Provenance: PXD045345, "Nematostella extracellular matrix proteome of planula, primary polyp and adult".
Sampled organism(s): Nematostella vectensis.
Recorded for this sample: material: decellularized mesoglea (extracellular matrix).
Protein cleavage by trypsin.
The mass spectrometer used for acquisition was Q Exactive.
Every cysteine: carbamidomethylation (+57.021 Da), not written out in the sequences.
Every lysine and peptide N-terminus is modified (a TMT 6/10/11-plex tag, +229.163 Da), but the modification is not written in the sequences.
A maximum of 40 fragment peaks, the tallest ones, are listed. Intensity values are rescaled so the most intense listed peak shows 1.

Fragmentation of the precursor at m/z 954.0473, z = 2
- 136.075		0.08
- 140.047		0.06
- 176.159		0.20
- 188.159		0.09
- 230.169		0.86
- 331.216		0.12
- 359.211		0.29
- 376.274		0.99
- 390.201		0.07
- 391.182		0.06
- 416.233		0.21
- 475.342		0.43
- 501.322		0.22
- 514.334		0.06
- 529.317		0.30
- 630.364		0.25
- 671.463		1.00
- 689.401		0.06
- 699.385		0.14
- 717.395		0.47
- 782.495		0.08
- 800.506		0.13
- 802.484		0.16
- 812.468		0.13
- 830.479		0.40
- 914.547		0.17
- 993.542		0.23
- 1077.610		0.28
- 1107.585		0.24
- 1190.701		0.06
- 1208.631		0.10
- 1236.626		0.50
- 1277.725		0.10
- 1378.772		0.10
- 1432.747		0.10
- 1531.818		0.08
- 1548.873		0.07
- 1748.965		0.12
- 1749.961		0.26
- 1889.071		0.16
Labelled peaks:
136.08	imm. Y
230.17	intact tag
331.22	a1
359.21	b1
376.27	y1
416.23	b2
475.34	y2
501.32	a3
529.32	b3
630.36	b4
671.46	y4
689.40	a5
699.39	b5-H2O
717.40	b5
782.50	y5-H2O
800.51	y5
802.48	a6
812.47	b6-H2O
830.48	b6
914.55	y6
993.54	b7
1077.61	y7
1107.59	b8
1190.70	y8
1208.63	a9
1236.63	b9
1277.73	y9
1378.77	y10
1432.75	b11
1531.82	b12
1548.87	y12
First choice: EGLTSIYNEPVVK 99%
Modified residues: only the fixed ones
Formula: C81[13C]8H145N17[15N]2O26
Theoretical neutral mass: 1906.0817 Da
Explained intensity: 89%
Bond coverage: 11 of 12